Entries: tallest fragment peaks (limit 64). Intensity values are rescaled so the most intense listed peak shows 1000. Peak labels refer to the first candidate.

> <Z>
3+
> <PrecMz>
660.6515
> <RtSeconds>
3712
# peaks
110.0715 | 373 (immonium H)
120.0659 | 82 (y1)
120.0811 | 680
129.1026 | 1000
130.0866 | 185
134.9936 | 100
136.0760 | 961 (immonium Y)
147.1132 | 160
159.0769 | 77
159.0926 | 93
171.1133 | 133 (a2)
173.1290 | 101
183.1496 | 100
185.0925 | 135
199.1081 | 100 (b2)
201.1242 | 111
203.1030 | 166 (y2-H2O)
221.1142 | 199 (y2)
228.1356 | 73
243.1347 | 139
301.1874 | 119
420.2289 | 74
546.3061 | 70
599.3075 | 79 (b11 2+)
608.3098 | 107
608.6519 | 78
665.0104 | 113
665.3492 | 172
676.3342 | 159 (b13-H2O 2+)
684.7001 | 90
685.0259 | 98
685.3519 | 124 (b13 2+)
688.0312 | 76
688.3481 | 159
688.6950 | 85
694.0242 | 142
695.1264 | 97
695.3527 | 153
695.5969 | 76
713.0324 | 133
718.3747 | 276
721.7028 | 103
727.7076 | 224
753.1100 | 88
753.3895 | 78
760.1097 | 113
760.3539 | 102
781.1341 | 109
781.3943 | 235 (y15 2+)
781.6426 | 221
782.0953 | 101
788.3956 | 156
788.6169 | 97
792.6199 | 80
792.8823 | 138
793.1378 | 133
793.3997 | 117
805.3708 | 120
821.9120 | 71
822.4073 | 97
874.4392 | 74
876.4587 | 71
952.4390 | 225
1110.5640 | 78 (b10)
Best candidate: PTYGDLNHLVSATM[Oxidation]SGVTT (prob. 90%)
Mods: oxidation on M14
Elemental formula: C84H134N22O31S
Calculated monoisotopic mass: 1978.9306 Da
Precursor error: +1.0 ppm
Share of listed intensity explained: 26%
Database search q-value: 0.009
Neutral mass: 1978.933 Da
Order not fixed by the main ion series: P1-T2, Y3-G4, D5-V10, A12-T13, M14-V17

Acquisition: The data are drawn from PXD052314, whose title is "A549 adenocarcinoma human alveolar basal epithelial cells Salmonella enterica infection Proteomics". Species in the dataset: Escherichia coli and Homo sapiens. Sample conditions: strain: A549; material: cells. These are peptides measured without any protease digest. The measurements used Orbitrap Exploris 480 as the mass spectrometer and HCD for fragmentation.